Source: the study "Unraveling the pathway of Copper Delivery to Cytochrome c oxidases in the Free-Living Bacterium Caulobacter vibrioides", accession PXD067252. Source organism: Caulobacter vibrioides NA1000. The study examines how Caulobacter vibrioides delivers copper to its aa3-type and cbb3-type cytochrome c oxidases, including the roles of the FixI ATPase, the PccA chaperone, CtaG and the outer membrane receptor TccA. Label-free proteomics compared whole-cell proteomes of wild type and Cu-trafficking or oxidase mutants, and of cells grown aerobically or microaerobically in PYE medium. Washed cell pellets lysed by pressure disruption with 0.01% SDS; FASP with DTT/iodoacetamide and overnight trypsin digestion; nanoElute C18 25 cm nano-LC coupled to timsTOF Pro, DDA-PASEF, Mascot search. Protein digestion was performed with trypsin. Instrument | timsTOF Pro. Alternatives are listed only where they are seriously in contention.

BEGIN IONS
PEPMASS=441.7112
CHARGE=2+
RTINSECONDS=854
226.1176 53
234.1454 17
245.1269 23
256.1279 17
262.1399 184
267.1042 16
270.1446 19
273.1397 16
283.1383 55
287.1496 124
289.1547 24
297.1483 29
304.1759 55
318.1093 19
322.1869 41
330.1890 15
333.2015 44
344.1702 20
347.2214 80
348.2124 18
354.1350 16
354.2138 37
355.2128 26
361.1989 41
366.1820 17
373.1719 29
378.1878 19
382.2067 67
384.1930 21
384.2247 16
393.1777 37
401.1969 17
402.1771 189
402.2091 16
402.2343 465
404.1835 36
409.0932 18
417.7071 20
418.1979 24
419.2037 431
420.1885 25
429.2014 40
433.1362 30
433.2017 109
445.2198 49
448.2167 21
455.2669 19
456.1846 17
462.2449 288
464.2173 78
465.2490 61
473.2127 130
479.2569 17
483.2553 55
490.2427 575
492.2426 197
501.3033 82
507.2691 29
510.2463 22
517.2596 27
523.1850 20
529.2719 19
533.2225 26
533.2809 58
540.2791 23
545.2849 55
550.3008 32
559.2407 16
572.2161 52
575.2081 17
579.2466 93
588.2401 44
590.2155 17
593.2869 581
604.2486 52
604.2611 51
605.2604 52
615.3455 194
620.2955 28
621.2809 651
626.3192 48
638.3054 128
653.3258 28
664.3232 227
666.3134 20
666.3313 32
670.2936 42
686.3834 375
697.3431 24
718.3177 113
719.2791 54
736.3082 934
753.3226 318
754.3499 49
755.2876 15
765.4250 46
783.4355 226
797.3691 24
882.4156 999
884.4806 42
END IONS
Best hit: FRDAMDK
Match confidence: 0.99
Competing matches: -
PTMs: none; Formula: C37H59N11O12S; Monoisotopic mass: 881.4065 Da; Matched intensity: 57%; Bonds covered: 5 of 6; Protein: Carbamoyl phosphate synthase large chain (carB, Q9A4D6); Protein positions: 132-138; Taxon: Caulobacter vibrioides; Measured neutral mass: 881.408 Da
Explained peaks: {"y2 +DK": 262.1399, "y3 +M": 393.1777, "y4 +A": 464.2173, "y5 +D": 579.2466, "b2 +FR": 304.1759, "b3 +D": 419.2037, "b4 +A": 490.2427, "b5 +M": 621.2809, "b6 +D": 736.3082, "y6-NH3": 718.3177, "b2-NH3": 287.1496, "b3-H2O": 401.1969, "b3-NH3": 402.1771, "b4-NH3": 473.2127, "b5-NH3": 604.2486, "b6-NH3": 719.2791, "a4": 462.2449, "a5": 593.2869, "p-NH3++": 433.2017, "p": 882.4156, "DAM internal": 318.1093, "DAMD internal": 433.1362}